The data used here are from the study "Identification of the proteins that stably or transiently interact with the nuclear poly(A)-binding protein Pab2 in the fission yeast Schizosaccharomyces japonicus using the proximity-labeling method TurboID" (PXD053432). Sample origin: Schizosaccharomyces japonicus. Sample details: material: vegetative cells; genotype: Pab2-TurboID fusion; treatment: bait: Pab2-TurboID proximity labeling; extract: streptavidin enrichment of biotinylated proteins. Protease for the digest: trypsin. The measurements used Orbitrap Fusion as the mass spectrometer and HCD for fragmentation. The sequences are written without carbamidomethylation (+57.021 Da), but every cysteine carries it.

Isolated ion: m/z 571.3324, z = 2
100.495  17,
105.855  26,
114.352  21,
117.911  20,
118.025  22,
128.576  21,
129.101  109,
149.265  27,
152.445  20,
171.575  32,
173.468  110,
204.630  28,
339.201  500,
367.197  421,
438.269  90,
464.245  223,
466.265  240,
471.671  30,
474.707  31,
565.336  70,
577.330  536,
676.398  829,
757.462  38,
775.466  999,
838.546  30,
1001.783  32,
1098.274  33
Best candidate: [Gln->pyro-Glu]-QVGVVVLTTSR, probable, 90%
Mods: cyclisation to pyroglutamate on the N-terminus; Elemental formula: C50H88N14O16; Precursor mass error: -0.0 ppm; Explained intensity: 87%; Bond coverage: 4 of 10; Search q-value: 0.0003; Measured neutral mass: 1140.650 Da; Order not fixed by the main ion series: Q1-V4, T8-R11
Identified fragments:
| m/z | ion |
|---|---|
| 339.20 | a4 |
| 367.20 | b4 |
| 438.27 | a5 |
| 464.25 | y4 |
| 466.27 | b5 |
| 565.34 | b6 |
| 577.33 | y5 |
| 676.40 | y6 |
| 757.46 | y7-H2O |
| 775.47 | y7 |